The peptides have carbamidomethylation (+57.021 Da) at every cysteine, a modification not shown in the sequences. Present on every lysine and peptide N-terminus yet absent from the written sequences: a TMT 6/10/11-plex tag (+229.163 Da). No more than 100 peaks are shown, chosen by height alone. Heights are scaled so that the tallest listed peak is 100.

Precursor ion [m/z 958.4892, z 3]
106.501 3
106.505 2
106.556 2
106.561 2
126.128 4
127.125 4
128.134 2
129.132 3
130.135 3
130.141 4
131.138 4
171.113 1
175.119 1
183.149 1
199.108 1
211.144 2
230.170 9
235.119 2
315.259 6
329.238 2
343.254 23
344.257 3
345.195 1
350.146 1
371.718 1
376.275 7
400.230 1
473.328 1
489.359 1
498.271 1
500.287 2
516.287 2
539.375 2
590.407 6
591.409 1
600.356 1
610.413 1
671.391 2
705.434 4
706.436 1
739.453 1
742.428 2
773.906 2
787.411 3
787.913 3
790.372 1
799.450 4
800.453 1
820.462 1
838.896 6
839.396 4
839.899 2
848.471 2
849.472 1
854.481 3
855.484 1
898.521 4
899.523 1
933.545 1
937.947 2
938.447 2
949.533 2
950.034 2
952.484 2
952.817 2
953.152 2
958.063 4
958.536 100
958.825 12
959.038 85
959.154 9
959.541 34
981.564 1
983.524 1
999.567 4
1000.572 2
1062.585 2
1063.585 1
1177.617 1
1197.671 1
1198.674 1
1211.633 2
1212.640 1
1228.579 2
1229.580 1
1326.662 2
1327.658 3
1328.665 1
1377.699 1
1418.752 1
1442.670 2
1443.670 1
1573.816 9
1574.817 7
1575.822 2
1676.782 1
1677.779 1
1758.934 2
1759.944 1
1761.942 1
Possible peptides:
#1 VAAEAAGVTPTPHDVCEYFLGQGVR (confidence 0.99)
PTMs: only the fixed ones
Monoisotopic mass: 2872.4381 Da
Intensity explained: 21%
Cleavages seen: 14 of 24
Observed mass: 2872.446 Da
Annotated peaks: 126.128 [tag reporter], 127.125 [tag reporter], 128.134 [tag reporter], 129.132 [tag reporter], 130.135 [tag reporter], 130.141 [tag reporter], 131.138 [tag reporter], 175.119 [y1], 230.170 [whole tag], 329.238 [b1], 350.146 [int. PHD], 516.287 [y5], 600.356 [b4], 671.391 [b5], 742.428 [b6], 773.906 [b14²⁺], 790.372 [y13²⁺], 799.450 [b7], 800.453 [b7+i], 838.896 [y14²⁺], 839.396 [y14²⁺+i], 839.899 [y14²⁺+2i], 898.521 [b8], 899.523 [b8+i], 937.947 [y16²⁺], 938.447 [y16²⁺+i], 952.484 [parent-H2O³⁺], 952.817 [parent-H2O³⁺+i], 953.152 [parent-H2O³⁺+2i], 981.564 [b9-H2O], 999.567 [b9], 1000.572 [b9+i], 1197.671 [b11], 1198.674 [b11+i], 1228.579 [y10], 1229.580 [y10+i], 1327.658 [y11], 1328.665 [y11+i], 1442.670 [y12], 1443.670 [y12+i], 1676.782 [y14], 1677.779 [y14+i]

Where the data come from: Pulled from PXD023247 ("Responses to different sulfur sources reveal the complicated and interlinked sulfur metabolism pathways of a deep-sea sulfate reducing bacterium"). The sample comes from Oceanidesulfovibrio marinus. Sample details: run type: fraction series; strain: CS1; material: cells. Enzymatic digestion was performed using trypsin. These are HCD spectra acquired on Q Exactive Plus.